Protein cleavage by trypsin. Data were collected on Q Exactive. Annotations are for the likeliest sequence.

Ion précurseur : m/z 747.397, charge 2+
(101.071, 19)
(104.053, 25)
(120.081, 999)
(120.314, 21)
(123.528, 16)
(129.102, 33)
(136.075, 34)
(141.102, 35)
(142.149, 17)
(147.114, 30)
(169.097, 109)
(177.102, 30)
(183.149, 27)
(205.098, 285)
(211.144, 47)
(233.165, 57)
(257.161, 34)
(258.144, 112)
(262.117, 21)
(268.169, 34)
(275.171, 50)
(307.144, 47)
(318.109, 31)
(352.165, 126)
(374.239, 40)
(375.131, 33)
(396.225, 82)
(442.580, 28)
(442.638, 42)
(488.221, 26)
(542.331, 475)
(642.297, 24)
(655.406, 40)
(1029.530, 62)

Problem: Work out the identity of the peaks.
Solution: 120.081 [imm F], 542.331 [y5], 205.098 [b2], 352.165 [b3], 258.144 [y2-NH3], 169.097 [PA internal], 396.225 [PAVQ internal], 1029.530 [y10], 275.171 [y2], 211.144 [IP internal], 374.239 [y3], 655.406 [y6], 141.102 [PA-CO internal], 257.161 [y2-H2O], 375.131 [GGME internal], 129.102 [y1-H2O], 318.109 [GME internal], 177.102 [a2], 147.114 [y1], 183.149 [IP-CO internal], 104.053 [imm M], 101.071 [imm Q]

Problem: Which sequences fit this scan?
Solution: FGFIGGMEIPAVQK (prob. 99%)

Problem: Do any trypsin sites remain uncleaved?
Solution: Zero.